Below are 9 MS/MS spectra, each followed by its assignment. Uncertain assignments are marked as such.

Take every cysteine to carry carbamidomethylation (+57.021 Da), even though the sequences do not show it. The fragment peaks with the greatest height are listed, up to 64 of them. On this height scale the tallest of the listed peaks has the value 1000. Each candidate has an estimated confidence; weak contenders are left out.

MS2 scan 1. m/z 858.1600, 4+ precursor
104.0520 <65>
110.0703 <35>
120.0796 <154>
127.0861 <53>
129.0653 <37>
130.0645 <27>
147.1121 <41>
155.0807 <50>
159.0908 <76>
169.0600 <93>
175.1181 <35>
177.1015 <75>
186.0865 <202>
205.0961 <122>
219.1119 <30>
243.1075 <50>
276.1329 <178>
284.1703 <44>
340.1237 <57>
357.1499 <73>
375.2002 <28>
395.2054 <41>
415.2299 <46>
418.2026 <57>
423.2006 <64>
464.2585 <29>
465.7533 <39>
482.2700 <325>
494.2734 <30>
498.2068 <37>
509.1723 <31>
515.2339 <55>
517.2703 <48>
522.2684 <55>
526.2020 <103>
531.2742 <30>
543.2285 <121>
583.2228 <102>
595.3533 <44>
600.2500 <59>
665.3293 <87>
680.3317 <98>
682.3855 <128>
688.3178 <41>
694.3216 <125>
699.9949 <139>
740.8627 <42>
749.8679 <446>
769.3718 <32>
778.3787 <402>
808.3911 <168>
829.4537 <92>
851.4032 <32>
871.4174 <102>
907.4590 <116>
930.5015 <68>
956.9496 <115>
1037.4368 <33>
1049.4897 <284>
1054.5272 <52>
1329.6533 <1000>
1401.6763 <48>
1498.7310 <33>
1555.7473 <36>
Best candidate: (ac)-GGPGMPPGGRGRGRGQGNWGPPGGEMTFSIPTHK
Confidence: very likely, 90%
Modifications: acetylation on the N-terminus; Explained intensity: 52%
Peak annotations:
147.11: y1 +K
284.17: y2 +H
482.27: y4 +PT
595.35: y5 +I
682.39: y6 +S
829.45: y7 +F
415.23: y7++
930.50: y8 +T
465.75: y8++
531.27: y9++ +M
1401.68: y13
1498.73: y14 +P
749.87: y14++
1555.75: y15 +G
778.38: y15++
871.42: y16++ +W
956.95: y18++ +GN
1049.49: y20++ +GQ
699.99: y20+++
464.26: y4-H2O
522.27: y9-H2O++
740.86: y14-H2O++
769.37: y15-H2O++
129.07: a2
127.09: int(GP-CO)
155.08: int(GP)
186.09: int(GQ)
243.11: int(GQG)
357.15: int(GQGN)
104.05: imm. M
110.07: imm. H
120.08: imm. F
159.09: imm. W

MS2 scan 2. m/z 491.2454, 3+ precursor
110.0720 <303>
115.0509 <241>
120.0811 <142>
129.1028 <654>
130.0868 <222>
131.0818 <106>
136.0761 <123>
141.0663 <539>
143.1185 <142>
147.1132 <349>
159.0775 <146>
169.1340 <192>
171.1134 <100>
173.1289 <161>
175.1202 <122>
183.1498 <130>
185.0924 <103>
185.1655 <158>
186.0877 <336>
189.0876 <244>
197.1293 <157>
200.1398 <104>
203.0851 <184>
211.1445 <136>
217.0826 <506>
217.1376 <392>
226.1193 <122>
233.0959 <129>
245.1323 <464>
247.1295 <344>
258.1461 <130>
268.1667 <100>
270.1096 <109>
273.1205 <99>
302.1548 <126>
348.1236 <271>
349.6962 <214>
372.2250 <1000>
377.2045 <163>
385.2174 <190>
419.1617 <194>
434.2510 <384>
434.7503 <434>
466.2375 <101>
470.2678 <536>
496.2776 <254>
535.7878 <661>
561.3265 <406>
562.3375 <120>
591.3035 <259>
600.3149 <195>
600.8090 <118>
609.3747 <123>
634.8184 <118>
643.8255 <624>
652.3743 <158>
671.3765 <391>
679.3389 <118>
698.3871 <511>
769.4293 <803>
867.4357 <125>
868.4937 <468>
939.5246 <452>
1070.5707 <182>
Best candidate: GGASEMAVAHALTEK
Confidence: near certain, 99%
Modifications: none; Explained intensity: 65%
Peak annotations:
147.11: y1 +K
377.20: y3 +TE
561.33: y5 +AL
698.39: y6 +H
349.70: y6++
769.43: y7 +A
385.22: y7++
868.49: y8 +V
434.75: y8++
939.52: y9 +A
470.27: y9++
1070.57: y10 +M
535.79: y10++
600.31: y11++ +E
643.83: y12++ +S
679.34: y13++ +A
115.05: b2 +GG
186.09: b3 +A
273.12: b4 +S
129.10: y1-H2O
130.09: y1-NH3
258.15: y2-H2O
591.30: y11-H2O++
634.82: y12-H2O++
131.08: int(AS-CO)
141.07: int(AS-H2O)
143.12: int(AV-CO)
159.08: int(AS)
171.11: int(AV)
189.09: int(SE-CO)
203.09: int(MA)
217.08: int(SE)
302.15: int(MAV)
348.12: int(SEM)
419.16: int(ASEM)
110.07: imm. H

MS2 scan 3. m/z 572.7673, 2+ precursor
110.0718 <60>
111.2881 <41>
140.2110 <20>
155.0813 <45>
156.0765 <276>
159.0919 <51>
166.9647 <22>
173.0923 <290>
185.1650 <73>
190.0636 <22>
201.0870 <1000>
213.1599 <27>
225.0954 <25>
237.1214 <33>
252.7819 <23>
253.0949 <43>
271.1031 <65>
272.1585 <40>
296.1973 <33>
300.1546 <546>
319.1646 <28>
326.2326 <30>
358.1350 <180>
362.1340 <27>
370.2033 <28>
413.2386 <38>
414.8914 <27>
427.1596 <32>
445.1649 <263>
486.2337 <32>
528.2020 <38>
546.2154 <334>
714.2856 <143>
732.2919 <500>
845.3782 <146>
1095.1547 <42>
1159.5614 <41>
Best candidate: AEVIWTSSDH
Confidence: near certain, 99%
Modifications: none; Explained intensity: 89%
Peak annotations:
156.08: y1 +H
271.10: y2 +D
358.14: y3 +S
445.16: y4 +S
546.22: y5 +T
732.29: y6 +W
845.38: y7 +I
201.09: b2 +AE
300.15: b3 +V
413.24: b4 +I
253.09: y2-H2O
427.16: y4-H2O
528.20: y5-H2O
714.29: y6-H2O
173.09: a2
272.16: a3
185.17: int(VI-CO)
213.16: int(VI)
110.07: imm. H
159.09: imm. W

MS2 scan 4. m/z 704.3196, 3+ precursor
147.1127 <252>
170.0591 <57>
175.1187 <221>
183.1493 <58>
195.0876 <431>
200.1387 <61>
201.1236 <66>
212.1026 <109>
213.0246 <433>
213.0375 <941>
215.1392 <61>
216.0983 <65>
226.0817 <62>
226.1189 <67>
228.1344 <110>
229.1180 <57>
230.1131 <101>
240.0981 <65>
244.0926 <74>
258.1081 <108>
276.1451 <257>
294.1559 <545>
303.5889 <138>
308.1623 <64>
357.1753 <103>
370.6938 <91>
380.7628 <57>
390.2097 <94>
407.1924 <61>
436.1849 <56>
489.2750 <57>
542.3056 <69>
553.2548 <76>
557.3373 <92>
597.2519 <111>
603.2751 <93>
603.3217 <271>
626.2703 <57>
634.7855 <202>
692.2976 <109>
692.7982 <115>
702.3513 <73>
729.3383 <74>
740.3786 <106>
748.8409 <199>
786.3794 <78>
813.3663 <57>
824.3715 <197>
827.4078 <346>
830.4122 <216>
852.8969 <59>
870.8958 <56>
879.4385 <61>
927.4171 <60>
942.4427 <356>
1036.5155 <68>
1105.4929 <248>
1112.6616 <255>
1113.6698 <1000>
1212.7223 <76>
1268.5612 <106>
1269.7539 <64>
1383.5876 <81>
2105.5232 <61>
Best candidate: QELNELDYYDSHNVNTR as its M+1 isotope
Confidence: very likely, 85%
Modifications: none; Explained intensity: 35%
Peak annotations:
175.12: y1 +R
390.21: y3 +NT
489.28: y4 +V
603.32: y5 +N
740.38: y6 +H
370.69: y6++
827.41: y7 +S
942.44: y8 +D
1105.49: y9 +Y
553.25: y9++
1268.56: y10 +Y
634.79: y10++
1383.59: y11 +D
692.30: y11++
748.84: y12++ +L
813.37: y13++ +E
258.11: b2 +QE
626.27: y10-NH3++
240.10: b2-H2O
597.25: b5-NH3
824.37: b7-H2O
230.11: a2
357.18: int(ELN)
692.80: y11++ 13C

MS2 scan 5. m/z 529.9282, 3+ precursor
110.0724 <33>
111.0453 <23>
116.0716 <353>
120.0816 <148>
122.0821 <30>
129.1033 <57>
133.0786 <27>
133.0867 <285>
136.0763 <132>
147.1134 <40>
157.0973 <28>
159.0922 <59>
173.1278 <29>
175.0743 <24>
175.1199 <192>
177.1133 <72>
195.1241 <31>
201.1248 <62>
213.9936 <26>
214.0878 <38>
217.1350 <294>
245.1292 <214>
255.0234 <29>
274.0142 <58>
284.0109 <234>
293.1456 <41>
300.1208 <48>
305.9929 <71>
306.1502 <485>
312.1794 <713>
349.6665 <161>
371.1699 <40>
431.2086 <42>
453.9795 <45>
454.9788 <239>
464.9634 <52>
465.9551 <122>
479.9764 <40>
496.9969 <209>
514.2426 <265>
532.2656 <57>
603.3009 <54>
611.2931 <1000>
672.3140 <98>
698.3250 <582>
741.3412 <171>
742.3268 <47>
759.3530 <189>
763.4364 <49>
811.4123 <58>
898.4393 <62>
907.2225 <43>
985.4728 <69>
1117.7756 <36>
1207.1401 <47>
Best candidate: PFWTASSLSPSDHR
Confidence: near certain, 99%
Modifications: none; Explained intensity: 65%
Peak annotations:
175.12: y1 +R
312.18: y2 +H
514.24: y4 +SD
611.29: y5 +P
306.15: y5++
698.33: y6 +S
349.67: y6++
811.41: y7 +L
898.44: y8 +S
985.47: y9 +S
672.31: y12++ +WTA
245.13: b2 +PF
431.21: b3 +W
532.27: b4 +T
603.30: b5 +A
759.35: b7-H2O
217.14: a2
173.13: int(SL-CO)
175.07: int(SS)
201.12: int(SL)
300.12: int(PSD)
110.07: imm. H
120.08: imm. F
159.09: imm. W

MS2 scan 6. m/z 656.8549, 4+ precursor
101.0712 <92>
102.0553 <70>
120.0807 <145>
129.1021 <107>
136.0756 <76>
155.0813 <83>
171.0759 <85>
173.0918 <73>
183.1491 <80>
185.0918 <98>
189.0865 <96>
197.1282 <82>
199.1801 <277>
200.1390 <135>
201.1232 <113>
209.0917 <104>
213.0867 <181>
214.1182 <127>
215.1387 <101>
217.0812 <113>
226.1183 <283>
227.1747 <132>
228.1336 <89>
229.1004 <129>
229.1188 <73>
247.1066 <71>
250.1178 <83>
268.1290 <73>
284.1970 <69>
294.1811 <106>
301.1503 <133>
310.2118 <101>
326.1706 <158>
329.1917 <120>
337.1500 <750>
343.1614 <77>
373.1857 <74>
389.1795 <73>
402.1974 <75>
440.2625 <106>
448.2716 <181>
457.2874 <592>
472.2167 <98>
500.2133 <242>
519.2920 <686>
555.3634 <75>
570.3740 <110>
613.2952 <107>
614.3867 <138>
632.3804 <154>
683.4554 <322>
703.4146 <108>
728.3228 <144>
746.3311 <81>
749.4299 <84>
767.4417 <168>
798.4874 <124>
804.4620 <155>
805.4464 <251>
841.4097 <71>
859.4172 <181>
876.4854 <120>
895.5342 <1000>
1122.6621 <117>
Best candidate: EPQYLDLPSTATSVNIPDLLPGRK
Confidence: very likely, 90%
Modifications: none; Explained intensity: 66%
Peak annotations:
457.29: y4
570.37: y5 +L
683.46: y6 +L
798.49: y7 +D
895.53: y8 +P
448.27: y8++
1122.66: y10 +NI
746.33: b6
859.42: b7 +L
129.10: y1-H2O
440.26: y4-NH3
209.09: b2-H2O
337.15: b3-H2O
500.21: b4-H2O
613.30: b5-H2O
728.32: b6-H2O
841.41: b7-H2O
102.06: a1
155.08: int(PG)
171.08: int(ST-H2O)
173.09: int(TA)
185.09: int(PS)
189.09: int(ST)
199.18: int(LL-CO)
200.14: int(NI-CO)
201.12: int(LD-CO)
213.09: int(PD)
214.12: int(VN)
226.12: int(PQ)
227.17: int(LL)
228.13: int(NI)
229.12: int(LD)
301.15: int(SVN)
326.17: int(DLP)
389.18: int(PQY)
402.20: int(TSVN)
101.07: imm. Q
136.08: imm. Y

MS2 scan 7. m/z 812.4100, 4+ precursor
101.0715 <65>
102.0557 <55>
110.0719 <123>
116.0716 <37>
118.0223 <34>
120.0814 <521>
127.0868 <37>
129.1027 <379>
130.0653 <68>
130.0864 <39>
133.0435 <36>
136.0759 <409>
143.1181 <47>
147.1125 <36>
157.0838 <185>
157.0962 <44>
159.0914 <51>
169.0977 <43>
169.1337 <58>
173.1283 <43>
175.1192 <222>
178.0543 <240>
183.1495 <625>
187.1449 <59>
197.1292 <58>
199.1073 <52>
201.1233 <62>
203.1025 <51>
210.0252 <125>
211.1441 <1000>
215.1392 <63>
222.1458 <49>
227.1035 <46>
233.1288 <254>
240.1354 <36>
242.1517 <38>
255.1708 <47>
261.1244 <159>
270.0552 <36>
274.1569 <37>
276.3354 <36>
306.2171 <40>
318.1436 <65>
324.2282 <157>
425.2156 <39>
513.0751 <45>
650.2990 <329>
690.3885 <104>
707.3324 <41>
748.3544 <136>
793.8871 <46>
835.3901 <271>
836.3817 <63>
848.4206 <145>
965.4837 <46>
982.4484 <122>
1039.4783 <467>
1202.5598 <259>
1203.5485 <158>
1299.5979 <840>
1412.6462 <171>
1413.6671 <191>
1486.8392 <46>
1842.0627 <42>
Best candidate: QPNTVKCSGDGVGAPRLPLPYGFSAMQGWR
Confidence: toss-up, 60%
Peak annotations:
175.12: y1 +R
748.35: y6
835.39: y7 +S
982.45: y8 +F
1039.48: y9 +G
1202.56: y10 +Y
1299.60: y11 +P
650.30: y11++
101.07: a1
318.14: int(PYG)
324.23: int(LPL)
120.08: imm. F
133.04: imm. C(cam)
136.08: imm. Y
159.09: imm. W

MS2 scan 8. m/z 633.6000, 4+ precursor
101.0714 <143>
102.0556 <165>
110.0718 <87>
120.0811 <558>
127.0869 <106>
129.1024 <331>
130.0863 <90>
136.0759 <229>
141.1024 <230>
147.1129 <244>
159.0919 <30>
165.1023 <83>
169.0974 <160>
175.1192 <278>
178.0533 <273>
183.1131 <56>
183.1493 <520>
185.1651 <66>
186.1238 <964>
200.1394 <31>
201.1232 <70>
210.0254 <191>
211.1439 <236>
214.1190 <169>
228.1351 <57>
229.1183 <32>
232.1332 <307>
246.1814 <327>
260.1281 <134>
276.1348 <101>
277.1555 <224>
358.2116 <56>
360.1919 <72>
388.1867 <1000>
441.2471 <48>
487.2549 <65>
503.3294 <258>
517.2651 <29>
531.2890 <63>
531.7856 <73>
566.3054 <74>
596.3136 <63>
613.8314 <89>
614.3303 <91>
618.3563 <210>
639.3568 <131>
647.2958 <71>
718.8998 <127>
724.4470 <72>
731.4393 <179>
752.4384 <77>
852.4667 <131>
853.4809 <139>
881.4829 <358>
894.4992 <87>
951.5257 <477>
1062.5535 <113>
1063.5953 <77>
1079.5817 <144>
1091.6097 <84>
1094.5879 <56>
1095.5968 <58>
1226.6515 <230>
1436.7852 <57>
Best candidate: NVGTRPINLEPIFQGYIDSLKR as its M+1 isotope
Confidence: very likely, 90%
Modifications: none; Explained intensity: 45%
Peak annotations:
175.12: y1 +R
503.33: y4 +SLK
618.36: y5 +D
731.44: y6 +I
894.50: y7 +Y
951.53: y8 +G
1079.58: y9 +Q
1226.65: y10 +F
613.83: y10++
1436.79: y12 +PI
718.90: y12++
214.12: b2 +NV
852.47: b8
1094.59: b10 +LE
200.14: y3-NH3++
1062.55: y9-NH3
531.29: y9-H2O++
531.79: y9-NH3++
186.12: a2
358.21: int(PIF)
487.25: int(EPIF)
101.07: imm. Q
102.06: imm. E
120.08: imm. F
136.08: imm. Y
614.33: y10++ 13C
1095.60: b10 13C

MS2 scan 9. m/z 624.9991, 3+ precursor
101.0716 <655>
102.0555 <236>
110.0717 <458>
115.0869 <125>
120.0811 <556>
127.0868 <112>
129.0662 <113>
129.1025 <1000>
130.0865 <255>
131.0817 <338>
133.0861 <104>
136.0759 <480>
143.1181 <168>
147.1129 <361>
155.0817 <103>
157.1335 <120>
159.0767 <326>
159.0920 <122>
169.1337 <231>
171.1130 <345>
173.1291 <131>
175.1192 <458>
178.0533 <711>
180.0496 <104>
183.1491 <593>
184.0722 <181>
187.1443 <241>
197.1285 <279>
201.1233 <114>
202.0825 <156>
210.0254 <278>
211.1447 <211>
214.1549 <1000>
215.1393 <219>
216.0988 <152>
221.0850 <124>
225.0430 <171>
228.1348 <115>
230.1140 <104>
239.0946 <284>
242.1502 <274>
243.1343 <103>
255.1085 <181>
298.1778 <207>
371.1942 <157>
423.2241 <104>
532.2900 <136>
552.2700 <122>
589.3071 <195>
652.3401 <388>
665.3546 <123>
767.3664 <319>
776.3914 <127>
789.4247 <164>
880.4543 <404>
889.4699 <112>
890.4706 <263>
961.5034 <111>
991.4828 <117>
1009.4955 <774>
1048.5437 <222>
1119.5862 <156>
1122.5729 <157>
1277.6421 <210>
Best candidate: LGGSAPISAASATSLGHFTK
Confidence: near certain, 99%
Modifications: none; Explained intensity: 36%
Peak annotations:
147.11: y1 +K
532.29: y4 +HFT
589.31: y5 +G
789.42: y7 +SL
890.47: y8 +T
961.50: y9 +A
1048.54: y10 +S
1119.59: y11 +A
1277.64: y13 +SA
880.45: y19++
171.11: b2 +LG
228.13: b3 +G
129.10: y1-H2O
130.09: y1-NH3
665.35: b8-H2O
143.12: a2
184.07: int(GGS-H2O)
202.08: int(GGS)
216.10: int(GSA)
230.11: int(SAA)
298.18: int(PIS)
110.07: imm. H
120.08: imm. F

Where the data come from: Source organism: Homo sapiens. Fragmentation: HCD.